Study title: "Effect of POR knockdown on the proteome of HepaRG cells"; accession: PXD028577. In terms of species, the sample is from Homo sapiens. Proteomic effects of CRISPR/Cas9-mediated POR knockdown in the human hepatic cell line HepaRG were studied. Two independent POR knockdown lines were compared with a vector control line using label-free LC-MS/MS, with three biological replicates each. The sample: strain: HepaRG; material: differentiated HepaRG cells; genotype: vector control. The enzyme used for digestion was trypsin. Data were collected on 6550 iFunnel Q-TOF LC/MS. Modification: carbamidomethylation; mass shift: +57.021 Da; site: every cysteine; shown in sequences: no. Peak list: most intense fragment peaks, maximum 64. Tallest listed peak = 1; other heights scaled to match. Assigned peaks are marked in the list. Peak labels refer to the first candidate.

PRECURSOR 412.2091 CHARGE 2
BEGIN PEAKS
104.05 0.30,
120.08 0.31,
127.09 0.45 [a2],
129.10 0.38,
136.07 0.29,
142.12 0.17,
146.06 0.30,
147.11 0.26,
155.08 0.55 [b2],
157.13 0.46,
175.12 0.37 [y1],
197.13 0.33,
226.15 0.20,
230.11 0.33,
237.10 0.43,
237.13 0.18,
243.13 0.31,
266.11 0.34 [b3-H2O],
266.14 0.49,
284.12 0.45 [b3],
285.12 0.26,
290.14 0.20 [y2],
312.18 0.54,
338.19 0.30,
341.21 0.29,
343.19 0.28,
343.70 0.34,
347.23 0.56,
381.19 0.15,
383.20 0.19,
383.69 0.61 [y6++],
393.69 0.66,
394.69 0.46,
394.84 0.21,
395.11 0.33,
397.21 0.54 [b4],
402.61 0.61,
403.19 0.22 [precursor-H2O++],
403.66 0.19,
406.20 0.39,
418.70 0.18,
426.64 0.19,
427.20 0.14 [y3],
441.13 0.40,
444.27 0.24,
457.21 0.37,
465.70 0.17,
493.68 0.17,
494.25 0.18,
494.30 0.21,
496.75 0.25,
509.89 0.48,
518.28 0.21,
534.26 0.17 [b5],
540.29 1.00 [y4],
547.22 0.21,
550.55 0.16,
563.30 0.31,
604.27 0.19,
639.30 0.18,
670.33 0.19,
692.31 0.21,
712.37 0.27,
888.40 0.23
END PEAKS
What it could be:
* GPELHDR [probable]
Precursor error: +6.3 ppm
Matched intensity: 25%
Bond coverage: 6 of 6
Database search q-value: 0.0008
Organism: Homo sapiens
Residues whose order the peaks leave open: none